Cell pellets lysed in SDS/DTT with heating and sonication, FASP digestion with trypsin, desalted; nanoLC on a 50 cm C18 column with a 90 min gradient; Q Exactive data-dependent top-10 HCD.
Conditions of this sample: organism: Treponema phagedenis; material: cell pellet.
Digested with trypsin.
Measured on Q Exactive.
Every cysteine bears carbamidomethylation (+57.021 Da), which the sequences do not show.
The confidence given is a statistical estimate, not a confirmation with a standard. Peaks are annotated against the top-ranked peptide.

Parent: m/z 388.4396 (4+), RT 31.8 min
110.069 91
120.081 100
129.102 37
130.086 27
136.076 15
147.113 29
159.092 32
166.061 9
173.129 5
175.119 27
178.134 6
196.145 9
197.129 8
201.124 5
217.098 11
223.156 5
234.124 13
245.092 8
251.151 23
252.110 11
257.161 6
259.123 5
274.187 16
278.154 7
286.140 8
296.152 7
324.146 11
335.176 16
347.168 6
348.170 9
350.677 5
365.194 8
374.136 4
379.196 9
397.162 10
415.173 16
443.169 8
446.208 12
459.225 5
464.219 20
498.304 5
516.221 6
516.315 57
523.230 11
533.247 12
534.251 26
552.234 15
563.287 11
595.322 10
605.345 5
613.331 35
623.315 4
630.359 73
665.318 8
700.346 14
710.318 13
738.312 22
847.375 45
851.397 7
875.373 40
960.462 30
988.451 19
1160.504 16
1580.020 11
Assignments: 147.113 y1, 278.154 y2, 335.176 y3, 464.219 y4, 563.287 y5, 700.346 y6, 350.677 y6++, 251.151 b2, 365.194 b3, 665.318 b5, 851.397 b6, 988.451 b7, 129.102 y1-H2O, 130.086 y1-NH3, 446.208 y4-H2O, 710.318 y11-H2O++, 348.170 b3-NH3, 223.156 a2, 960.462 a7, 286.140 int. VEG, 415.173 int. HNY, 552.234 int. HNYH, 110.069 imm. H, 136.076 imm. Y, 159.092 imm. W
Hits:
#1 LHNYHWHVEGMK (confidence 99%)
Modifications: none | Theoretical neutral mass: 1549.7249 Da | Mass error: +2.9 ppm | Share of listed intensity explained: 41% | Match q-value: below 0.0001 | Measured neutral mass: 1549.729 Da